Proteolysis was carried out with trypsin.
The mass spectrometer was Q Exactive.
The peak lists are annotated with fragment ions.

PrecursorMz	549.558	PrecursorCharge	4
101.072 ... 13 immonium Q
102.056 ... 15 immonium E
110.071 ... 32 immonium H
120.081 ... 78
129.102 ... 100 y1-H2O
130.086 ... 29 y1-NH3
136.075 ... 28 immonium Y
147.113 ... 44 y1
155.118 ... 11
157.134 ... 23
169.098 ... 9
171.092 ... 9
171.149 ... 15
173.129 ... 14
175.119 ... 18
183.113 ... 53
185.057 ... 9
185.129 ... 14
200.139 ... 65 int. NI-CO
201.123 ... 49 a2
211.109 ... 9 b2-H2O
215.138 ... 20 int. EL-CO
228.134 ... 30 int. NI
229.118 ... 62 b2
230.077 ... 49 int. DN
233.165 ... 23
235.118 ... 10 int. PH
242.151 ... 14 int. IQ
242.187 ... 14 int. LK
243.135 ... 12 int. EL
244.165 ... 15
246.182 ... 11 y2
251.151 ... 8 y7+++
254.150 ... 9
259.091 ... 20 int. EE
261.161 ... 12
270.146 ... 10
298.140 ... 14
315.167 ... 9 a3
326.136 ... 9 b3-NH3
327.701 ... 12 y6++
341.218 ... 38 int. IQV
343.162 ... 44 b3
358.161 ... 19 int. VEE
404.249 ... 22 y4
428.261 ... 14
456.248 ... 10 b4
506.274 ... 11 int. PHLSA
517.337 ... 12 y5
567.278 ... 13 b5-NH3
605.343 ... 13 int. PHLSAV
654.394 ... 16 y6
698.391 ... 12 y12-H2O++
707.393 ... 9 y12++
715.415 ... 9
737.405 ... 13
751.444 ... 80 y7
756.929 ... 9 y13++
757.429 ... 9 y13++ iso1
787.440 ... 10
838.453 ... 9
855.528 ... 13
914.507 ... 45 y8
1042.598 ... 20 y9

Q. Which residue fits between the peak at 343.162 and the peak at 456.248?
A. A residue mass of 113.084, that of leucine or isoleucine (L/I), matches the observed gap of 113.086.

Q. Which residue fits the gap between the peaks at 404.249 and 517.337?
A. A difference of 113.088 is observed; it matches leucine or isoleucine (L/I), residue mass 113.084.

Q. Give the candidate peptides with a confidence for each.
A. LDNIQVVEELKYPHLSAVK
ID confidence: 99%

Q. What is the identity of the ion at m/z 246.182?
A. The identity of the m/z 246.182 peak is y2: the last 2 residues (VK), charge 1+.

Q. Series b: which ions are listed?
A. b2, b3 and b4.

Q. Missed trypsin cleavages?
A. 1 in total, after K11.

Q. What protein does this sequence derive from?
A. U6 snRNA-associated Sm-like protein LSm2 (NCU07382, V5IQ99), residues 53 to 71.